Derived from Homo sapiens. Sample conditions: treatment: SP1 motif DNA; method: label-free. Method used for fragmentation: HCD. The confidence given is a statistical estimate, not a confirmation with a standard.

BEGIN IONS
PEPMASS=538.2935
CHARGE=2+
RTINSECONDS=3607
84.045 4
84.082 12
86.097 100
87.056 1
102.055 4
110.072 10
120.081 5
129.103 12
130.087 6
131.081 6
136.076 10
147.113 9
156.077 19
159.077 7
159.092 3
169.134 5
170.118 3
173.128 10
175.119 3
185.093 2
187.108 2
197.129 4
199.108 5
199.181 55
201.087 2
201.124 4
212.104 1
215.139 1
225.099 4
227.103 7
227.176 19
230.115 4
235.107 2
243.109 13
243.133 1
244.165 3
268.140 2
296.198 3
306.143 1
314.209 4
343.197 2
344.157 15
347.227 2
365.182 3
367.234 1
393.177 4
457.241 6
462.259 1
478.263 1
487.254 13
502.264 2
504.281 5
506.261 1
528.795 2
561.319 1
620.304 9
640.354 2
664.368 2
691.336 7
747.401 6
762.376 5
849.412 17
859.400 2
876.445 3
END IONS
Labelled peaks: imm L/I = 86.097, a2 = 199.181, b2 = 227.176, y1 = 156.077, y8 = 849.412, y3 = 344.157, y2 = 243.109, imm Y = 136.076, int(LS-CO) = 173.128, imm H = 110.072, y5 = 620.304, y6 = 691.336, int(SA) = 159.077, int(SA-CO) = 131.081, y4 = 457.241, y7 = 762.376, int(SAA) = 230.115, y2-H2O = 225.099, int(LS) = 201.124, b3 = 314.209, int(IT-H2O) = 197.129, int(SAAY) = 393.177, b3-H2O = 296.198, int(LSAA) = 343.197, int(AY) = 235.107, int(IT) = 215.139, int(SAA-H2O) = 212.104, b4-H2O = 367.234, int(AAY) = 306.143
Potential peptides:
1. LLSAAYITSH (confidence 0.99)
Mods: none
Calculated monoisotopic mass: 1074.5710 Da
Precursor mass error: +1.4 ppm
Matched intensity: 71%
Cleavages seen: 8 of 9
Protein match: Vascular endothelial zinc finger 1 (VEZF1, Q14119)
Residues: 295-304
Residues the ladder does not order: none